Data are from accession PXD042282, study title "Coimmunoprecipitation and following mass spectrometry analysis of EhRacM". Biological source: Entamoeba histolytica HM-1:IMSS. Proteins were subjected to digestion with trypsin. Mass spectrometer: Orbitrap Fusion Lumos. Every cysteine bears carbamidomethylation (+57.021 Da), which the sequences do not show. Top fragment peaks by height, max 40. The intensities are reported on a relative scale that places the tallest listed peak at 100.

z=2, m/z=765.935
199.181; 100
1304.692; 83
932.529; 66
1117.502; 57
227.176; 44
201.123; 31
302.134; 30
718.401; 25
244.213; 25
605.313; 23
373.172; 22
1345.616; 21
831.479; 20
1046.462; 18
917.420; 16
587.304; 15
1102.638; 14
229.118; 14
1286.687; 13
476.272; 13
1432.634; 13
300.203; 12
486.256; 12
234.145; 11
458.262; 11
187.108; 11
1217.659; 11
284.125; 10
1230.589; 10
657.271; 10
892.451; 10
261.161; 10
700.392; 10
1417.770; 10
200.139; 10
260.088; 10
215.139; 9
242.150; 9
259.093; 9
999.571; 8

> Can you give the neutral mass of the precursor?
Subtract 1.00728 from the m/z and multiply the result by 2: 1529.855 Da.

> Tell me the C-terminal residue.
That is lysine (K).

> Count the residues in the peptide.
14 amino acid residues.

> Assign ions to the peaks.
234.145  y2
476.272  y4
605.313  y5
718.401  y6
831.479  y7
932.529  y8
1102.638  y10
1217.659  y11
1304.692  y12
1417.770  y13
227.176  b2
486.256  b5
700.392  b7
458.262  y4-H2O
587.304  y5-H2O
1286.687  y12-H2O
199.181  a2
201.123  internal LS
215.139  internal IT
259.093  internal EE
260.088  internal SN[+0.9840]G
373.172  internal LSN[+0.9840]G

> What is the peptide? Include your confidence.
ILSN[+0.9840]GITLIEELSK
P(correct): 99%
Other candidates: none

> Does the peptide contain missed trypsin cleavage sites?
No missed cleavages.

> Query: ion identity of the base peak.
What appears at m/z 199.181 is a2, namely the first 2 residues (IL), charge 1+, minus CO.